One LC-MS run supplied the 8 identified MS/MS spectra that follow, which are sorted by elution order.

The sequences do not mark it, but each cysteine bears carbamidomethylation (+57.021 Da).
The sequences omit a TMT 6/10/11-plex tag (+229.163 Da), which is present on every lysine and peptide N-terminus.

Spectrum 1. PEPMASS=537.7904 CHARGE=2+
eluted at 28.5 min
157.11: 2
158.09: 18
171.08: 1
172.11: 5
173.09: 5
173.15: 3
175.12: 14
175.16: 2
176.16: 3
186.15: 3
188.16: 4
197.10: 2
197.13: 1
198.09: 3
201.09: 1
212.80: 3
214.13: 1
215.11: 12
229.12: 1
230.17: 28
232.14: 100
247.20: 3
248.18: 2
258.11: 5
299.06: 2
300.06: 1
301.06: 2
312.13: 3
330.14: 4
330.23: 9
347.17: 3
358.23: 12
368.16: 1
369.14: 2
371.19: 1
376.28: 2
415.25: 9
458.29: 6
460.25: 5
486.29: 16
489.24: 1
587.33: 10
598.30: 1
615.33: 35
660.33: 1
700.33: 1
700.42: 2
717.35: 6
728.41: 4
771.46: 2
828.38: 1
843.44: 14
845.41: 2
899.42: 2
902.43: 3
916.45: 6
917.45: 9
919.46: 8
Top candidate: QGAEIDGR
Conf.: 99%
Marked peaks: {"y1": 175.12, "y2": 232.14, "y3": 347.17, "y4": 460.25, "y6": 660.33, "y7": 717.35, "b1": 358.23, "b2": 415.25, "b3": 486.29, "b4": 615.33, "b5": 728.41, "b6": 843.44, "y1-H2O": 157.11, "y1-NH3": 158.09, "y2-H2O": 214.13, "y2-NH3": 215.11, "y3-NH3": 330.14, "y7-NH3": 700.33, "b4-NH3": 598.30, "a1": 330.23, "a3": 458.29, "a4": 587.33, "a5": 700.42, "internal AE-CO": 173.09, "internal AE": 201.09, "internal ID": 229.12, "internal GAE": 258.11, "internal GAEI": 371.19, "whole tag": 230.17}

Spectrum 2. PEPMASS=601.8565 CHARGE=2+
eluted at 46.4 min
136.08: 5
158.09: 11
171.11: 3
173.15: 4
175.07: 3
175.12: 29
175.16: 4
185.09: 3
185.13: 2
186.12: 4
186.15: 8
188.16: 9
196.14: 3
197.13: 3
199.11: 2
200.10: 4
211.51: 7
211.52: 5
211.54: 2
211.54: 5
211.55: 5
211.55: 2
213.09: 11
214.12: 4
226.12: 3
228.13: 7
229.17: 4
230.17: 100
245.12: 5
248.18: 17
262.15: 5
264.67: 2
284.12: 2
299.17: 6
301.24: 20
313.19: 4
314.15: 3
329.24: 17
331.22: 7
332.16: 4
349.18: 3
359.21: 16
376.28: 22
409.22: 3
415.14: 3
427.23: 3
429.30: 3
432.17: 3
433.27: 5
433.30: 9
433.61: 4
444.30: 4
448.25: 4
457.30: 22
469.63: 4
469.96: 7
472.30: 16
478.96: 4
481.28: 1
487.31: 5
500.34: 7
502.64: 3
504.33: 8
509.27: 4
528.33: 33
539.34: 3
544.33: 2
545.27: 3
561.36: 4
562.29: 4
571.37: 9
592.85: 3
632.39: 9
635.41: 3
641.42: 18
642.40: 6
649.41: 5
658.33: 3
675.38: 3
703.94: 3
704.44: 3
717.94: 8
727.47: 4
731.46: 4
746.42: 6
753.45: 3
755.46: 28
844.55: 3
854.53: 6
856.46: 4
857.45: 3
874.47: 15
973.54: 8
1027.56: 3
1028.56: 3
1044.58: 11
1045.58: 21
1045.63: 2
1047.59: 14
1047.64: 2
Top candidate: VQAINVSSR
Conf.: 99%
Marked peaks: {"y1": 175.12, "y2": 262.15, "y3": 349.18, "y4": 448.25, "y5": 562.29, "y6": 675.38, "y7": 746.42, "y8": 874.47, "b1": 329.24, "b2": 457.30, "b3": 528.33, "b4": 641.42, "b5": 755.46, "b6": 854.53, "y1-NH3": 158.09, "y2-NH3": 245.12, "y3-NH3": 332.16, "y5-NH3": 545.27, "y8-H2O": 856.46, "y8-NH3": 857.45, "a1": 301.24, "a2": 429.30, "a3": 500.34, "a5": 727.47, "precursor-H2O 2+": 592.85, "internal AIN": 299.17, "internal QAI": 313.19, "internal QAIN": 427.23, "whole tag": 230.17}
Another precursor seems to contribute: ELVAQGK (2+, m/z 601.88): y1 376.28, y2 433.30, b2 472.30, y3 561.36, b3 571.37, y4 632.39, b4 642.40, y5 731.46, y6 844.55

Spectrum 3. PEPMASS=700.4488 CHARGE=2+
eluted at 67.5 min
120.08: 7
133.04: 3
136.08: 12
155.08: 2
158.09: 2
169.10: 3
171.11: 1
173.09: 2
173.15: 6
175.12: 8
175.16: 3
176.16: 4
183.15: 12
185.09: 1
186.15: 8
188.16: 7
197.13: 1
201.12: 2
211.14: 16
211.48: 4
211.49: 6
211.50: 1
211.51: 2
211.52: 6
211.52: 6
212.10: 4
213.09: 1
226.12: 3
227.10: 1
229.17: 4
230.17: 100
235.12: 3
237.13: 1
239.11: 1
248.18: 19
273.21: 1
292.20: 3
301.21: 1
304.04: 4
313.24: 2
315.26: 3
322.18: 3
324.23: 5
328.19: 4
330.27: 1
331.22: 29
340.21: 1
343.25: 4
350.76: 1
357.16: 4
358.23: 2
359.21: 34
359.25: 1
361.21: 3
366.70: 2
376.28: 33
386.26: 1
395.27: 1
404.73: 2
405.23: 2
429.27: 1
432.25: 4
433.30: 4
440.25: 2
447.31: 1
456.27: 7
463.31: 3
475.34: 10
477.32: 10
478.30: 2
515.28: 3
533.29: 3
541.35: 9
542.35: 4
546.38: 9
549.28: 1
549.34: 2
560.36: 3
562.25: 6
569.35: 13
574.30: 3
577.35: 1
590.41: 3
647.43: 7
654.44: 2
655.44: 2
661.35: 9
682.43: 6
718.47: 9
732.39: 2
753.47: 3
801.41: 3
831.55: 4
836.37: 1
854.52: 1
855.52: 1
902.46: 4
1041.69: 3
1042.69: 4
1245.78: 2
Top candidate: EPLIATAVK
Conf.: 99%
Marked peaks: {"y1": 376.28, "y2": 475.34, "y3": 546.38, "y4": 647.43, "y5": 718.47, "y6": 831.55, "y8": 1041.69, "b1": 359.21, "b2": 456.27, "b3": 569.35, "b4": 682.43, "b5": 753.47, "b6": 854.52, "y1-NH3": 359.25, "a1": 331.22, "a3": 541.35, "a4": 654.44, "internal PLI": 324.23, "internal PLIA": 395.27, "whole tag": 230.17, "b6 isotope": 855.52}

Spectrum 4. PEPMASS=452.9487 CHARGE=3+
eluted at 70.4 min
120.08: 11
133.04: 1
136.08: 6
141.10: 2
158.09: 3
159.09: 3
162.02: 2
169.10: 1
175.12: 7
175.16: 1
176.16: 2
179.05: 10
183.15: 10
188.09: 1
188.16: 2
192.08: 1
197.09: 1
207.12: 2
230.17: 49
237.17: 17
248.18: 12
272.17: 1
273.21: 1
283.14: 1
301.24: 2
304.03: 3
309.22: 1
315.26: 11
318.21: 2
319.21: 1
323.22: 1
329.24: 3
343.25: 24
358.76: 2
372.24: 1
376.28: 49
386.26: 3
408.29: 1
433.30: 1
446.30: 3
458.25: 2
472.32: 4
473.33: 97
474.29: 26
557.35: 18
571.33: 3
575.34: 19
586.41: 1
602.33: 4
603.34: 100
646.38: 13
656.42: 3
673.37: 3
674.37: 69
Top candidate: IMEAPIPK
Conf.: 99%
Marked peaks: {"y1": 376.28, "y2": 473.33, "y2 2+": 237.17, "y3": 586.41, "b1": 343.25, "b2": 474.29, "b3": 603.34, "b4": 674.37, "a1": 315.26, "a2": 446.30, "a3": 575.34, "a4": 646.38, "internal AP-CO": 141.10, "internal AP": 169.10, "whole tag": 230.17}

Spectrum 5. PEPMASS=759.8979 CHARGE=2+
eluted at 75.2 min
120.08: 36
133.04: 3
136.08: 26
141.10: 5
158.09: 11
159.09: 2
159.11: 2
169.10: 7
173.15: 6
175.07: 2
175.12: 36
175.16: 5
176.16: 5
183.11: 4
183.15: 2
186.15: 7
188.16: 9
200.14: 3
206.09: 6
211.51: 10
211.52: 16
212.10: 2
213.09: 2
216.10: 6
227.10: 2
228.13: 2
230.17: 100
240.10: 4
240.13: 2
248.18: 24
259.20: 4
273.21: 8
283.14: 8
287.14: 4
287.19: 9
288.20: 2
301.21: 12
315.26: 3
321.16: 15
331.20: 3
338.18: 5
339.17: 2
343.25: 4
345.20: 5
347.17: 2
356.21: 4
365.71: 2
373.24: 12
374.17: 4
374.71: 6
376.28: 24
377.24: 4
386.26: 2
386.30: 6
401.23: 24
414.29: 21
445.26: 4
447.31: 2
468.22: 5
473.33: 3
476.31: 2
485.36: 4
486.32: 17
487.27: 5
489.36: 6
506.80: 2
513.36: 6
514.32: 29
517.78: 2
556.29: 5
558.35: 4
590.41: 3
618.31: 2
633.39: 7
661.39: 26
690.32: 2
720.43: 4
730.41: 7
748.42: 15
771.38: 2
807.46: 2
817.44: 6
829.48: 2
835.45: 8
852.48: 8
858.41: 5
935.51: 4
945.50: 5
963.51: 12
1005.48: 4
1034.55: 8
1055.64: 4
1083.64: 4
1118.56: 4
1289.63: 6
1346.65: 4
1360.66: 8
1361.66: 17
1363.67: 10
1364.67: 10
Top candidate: GNLFSSQAFYR
Conf.: 99%
Marked peaks: {"y1": 175.12, "y2": 338.18, "y4": 556.29, "y6": 771.38, "y7": 858.41, "y8": 1005.48, "y9": 1118.56, "b1": 287.19, "b2": 401.23, "b3": 514.32, "b4": 661.39, "b5": 748.42, "b6": 835.45, "b7": 963.51, "b8": 1034.55, "y1-NH3": 158.09, "y2-NH3": 321.16, "y3-NH3": 468.22, "b5-H2O": 730.41, "b6-H2O": 817.44, "b7-H2O": 945.50, "a1": 259.20, "a2": 373.24, "a3": 486.32, "a4": 633.39, "a5": 720.43, "a6": 807.46, "a7": 935.51, "internal SS": 175.07, "internal NL-CO": 200.14, "internal SQ": 216.10, "internal NL": 228.13, "internal SQA": 287.14, "internal QAF": 347.17, "internal SSQA": 374.17, "Imm-F": 120.08, "Imm-Y": 136.08, "whole tag": 230.17}

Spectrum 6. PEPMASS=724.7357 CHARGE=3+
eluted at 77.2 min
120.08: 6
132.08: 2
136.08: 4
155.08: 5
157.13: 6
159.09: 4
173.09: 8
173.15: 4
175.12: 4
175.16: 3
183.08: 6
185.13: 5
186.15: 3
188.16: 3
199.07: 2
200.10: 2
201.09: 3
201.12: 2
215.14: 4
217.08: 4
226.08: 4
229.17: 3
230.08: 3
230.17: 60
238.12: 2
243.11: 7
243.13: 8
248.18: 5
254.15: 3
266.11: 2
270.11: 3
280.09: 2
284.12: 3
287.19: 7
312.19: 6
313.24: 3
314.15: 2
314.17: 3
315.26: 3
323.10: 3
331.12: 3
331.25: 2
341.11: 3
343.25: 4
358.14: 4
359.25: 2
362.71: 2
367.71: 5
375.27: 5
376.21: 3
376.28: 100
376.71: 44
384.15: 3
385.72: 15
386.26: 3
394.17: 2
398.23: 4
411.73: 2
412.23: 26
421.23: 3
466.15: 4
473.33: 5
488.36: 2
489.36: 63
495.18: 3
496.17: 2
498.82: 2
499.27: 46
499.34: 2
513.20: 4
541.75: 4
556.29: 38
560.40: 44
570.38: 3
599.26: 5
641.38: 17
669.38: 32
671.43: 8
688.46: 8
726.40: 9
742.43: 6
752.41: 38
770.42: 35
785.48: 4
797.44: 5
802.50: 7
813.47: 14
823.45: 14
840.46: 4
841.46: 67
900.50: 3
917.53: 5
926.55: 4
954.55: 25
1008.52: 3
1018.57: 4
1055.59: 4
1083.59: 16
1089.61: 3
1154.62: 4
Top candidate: GPDGLTALEATDNQAIK
Conf.: 99%
Marked peaks: {"y1": 376.28, "y2": 489.36, "y3": 560.40, "y4": 688.46, "y5": 802.50, "y6": 917.53, "y7": 1018.57, "y8": 1089.61, "y12 2+": 752.41, "b1": 287.19, "b3": 499.27, "b4": 556.29, "b5": 669.38, "b6": 770.42, "b7": 841.46, "b8": 954.55, "b9": 1083.59, "b10": 1154.62, "y1-NH3": 359.25, "y4-NH3": 671.43, "y5-NH3": 785.48, "y6-NH3": 900.50, "b7-H2O": 823.45, "a5": 641.38, "a6": 742.43, "a7": 813.47, "a8": 926.55, "a9": 1055.59, "internal TA-H2O": 155.08, "internal AL-CO": 157.13, "internal TA": 173.09, "internal EA-H2O": 183.08, "internal AL": 185.13, "internal TD-H2O": 199.07, "internal QA": 200.10, "internal EA": 201.09, "internal LT": 215.14, "internal TD": 217.08, "internal DN": 230.08, "internal NQ": 243.11, "internal LE": 243.13, "internal PDG": 270.11, "internal NQA": 314.15, "internal ALE": 314.17, "internal TDN": 331.12, "internal DNQ": 358.14, "whole tag": 230.17}

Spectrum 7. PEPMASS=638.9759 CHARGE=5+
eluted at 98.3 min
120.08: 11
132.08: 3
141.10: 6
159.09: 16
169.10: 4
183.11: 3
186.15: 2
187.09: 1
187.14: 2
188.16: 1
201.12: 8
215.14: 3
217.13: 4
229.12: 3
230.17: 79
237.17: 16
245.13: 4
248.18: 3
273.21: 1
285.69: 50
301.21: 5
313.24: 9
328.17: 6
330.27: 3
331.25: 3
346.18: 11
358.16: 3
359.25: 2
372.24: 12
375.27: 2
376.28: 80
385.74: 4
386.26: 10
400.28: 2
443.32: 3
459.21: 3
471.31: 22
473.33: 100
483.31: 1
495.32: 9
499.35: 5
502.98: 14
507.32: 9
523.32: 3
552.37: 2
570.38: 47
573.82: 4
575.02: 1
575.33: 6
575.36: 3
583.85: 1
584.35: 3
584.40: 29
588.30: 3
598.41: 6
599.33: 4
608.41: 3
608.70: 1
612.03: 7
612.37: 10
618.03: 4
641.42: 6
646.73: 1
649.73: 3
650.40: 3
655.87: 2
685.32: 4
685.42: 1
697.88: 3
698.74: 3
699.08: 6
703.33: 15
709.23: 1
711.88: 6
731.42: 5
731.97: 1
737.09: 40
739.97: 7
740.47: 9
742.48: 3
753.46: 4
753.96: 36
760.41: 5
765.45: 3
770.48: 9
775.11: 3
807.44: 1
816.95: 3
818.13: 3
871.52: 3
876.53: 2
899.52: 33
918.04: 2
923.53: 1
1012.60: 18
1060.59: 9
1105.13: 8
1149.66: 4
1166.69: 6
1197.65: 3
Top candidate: AAVLWELHKPFTIEDIEVAPPK
Conf.: 99%
Marked peaks: {"y1": 376.28, "y2": 473.33, "y2 2+": 237.17, "y3": 570.38, "y3 2+": 285.69, "y4": 641.42, "b1": 301.21, "b2": 372.24, "b3": 471.31, "b4": 584.40, "b5": 770.48, "b6": 899.52, "b7": 1012.60, "b8": 1149.66, "b8 2+": 575.33, "b9 2+": 753.96, "b9 3+": 502.98, "b11 3+": 584.35, "b12 3+": 618.03, "b14 3+": 698.74, "b15 2+": 1105.13, "b15 3+": 737.09, "y1-NH3": 359.25, "y3-H2O": 552.37, "a1": 273.21, "a3": 443.32, "a5": 742.48, "a6": 871.52, "internal AP-CO": 141.10, "internal AP": 169.10, "internal TI-CO": 187.14, "internal DI-CO": 201.12, "internal TI": 215.14, "internal PF-CO": 217.13, "internal DI": 229.12, "internal PF": 245.13, "internal PFT-H2O": 328.17, "internal PFT": 346.18, "internal IED": 358.16, "internal TIED": 459.21, "internal HK": 495.32, "internal PFTIE": 588.30, "internal LHK": 608.41, "internal PFTIED": 703.33, "Imm-F": 120.08, "Imm-W": 159.09, "whole tag": 230.17, "b14 3+ isotope": 699.08}

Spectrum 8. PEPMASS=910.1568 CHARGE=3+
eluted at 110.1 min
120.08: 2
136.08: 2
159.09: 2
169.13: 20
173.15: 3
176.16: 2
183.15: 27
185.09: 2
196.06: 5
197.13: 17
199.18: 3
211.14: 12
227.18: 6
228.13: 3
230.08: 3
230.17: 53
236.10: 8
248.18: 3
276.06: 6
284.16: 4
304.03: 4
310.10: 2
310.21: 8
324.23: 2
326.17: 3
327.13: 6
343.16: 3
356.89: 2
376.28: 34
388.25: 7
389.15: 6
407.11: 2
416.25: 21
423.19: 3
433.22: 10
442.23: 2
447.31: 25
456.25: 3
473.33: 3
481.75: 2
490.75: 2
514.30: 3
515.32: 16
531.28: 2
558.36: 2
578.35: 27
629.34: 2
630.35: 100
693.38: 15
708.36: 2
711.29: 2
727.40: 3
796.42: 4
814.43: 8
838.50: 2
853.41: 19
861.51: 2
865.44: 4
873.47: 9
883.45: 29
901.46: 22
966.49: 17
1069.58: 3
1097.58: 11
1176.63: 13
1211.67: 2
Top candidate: WVDPSSPVLLNDPILCDMAK
Conf.: 99%
Marked peaks: {"y1": 376.28, "y2": 447.31, "y3": 578.35, "y4": 693.38, "y5": 853.41, "y6": 966.49, "y8": 1176.63, "b1": 416.25, "b2": 515.32, "b3": 630.35, "b4": 727.40, "b5": 814.43, "b6": 901.46, "b8": 1097.58, "y7-H2O 2+": 531.28, "b5-H2O": 796.42, "b6-H2O": 883.45, "a1": 388.25, "a6": 873.47, "a8": 1069.58, "internal PV-CO": 169.13, "internal PI-CO": 183.15, "internal PS": 185.09, "internal PV": 197.13, "internal LL-CO": 199.18, "internal PI": 211.14, "internal LL": 227.18, "internal LN": 228.13, "internal ND": 230.08, "internal CD": 276.06, "internal SPV": 284.16, "internal PVL": 310.21, "internal PIL": 324.23, "internal DPI": 326.17, "internal NDP": 327.13, "internal LND": 343.16, "internal LCD": 389.15, "internal CDM": 407.11, "internal LLND": 456.25, "Imm-W": 159.09, "whole tag": 230.17}

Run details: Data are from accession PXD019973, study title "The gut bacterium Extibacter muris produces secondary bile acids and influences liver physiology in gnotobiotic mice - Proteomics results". Organism of origin: Mus musculus. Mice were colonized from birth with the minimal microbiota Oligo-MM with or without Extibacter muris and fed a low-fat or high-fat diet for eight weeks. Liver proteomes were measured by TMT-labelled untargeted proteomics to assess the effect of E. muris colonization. Sample details: material: liver. The protease used was trypsin. Mass spectrometer used: Q Exactive HF.